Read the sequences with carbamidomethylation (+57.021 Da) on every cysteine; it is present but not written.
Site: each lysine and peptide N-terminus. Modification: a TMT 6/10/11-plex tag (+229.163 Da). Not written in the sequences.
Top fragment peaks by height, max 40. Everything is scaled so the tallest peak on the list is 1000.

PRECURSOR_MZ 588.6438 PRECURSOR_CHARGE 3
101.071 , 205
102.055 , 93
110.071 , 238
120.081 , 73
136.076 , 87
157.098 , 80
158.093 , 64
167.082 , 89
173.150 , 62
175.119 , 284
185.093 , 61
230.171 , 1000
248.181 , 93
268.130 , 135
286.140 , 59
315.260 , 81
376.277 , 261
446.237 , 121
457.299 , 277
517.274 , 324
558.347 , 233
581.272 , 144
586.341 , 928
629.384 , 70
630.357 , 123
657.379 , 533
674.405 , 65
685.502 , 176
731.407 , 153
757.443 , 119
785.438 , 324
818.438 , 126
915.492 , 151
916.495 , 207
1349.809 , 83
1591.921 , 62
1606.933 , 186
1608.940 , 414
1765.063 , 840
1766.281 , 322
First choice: LNEAQPSTIATSM(+15.99)R
Est. probability: 90%
Elemental formula: C70[13C]4H127N20[15N]O26S
Calculated mass: 1762.9086 Da
Error: +0.5 ppm
Source protein: Eukaryotic translation initiation factor 6 (EIF6, P56537)
Protein positions: 224-237
Species: Homo sapiens
Precursor neutral mass: 1762.910 Da
Order taken from the database: L1-N2, P6-I9, A10-M13
Fragment ions: 101.071 Imm-Q, 102.055 Imm-E, 158.093 y(1)-17, 175.119 y(1), 230.171 intact tag, 268.130 internal PST-18, 286.140 internal PST, 315.260 a(1), 446.237 y(4)-64, 457.299 b(2), 517.274 y(5)-64, 558.347 a(3), 581.272 y(5), 586.341 b(3), 629.384 a(4), 630.357 y(6)-64, 657.379 b(4), 731.407 y(7)-64, 757.443 a(5), 785.438 b(5), 818.438 y(8)-64, 915.492 y(9)-64

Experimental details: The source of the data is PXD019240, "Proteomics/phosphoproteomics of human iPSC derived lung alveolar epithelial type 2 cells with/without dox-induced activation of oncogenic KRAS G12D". Sample origin: Homo sapiens. Conditions of this sample: strain: iPSC line with NKX2-1 GFP and SFTPC tdTomato reporters; material: iPSC-derived alveolar epithelial type 2 cells; genotype: doxycycline-inducible KRAS G12D in AAVS1; extract: whole proteome; tmt mix: doxycycline vs vehicle. Digest: trypsin. Data were collected on Q Exactive HF-X. The software merged each recognised isotope cluster into one peak at charge 1.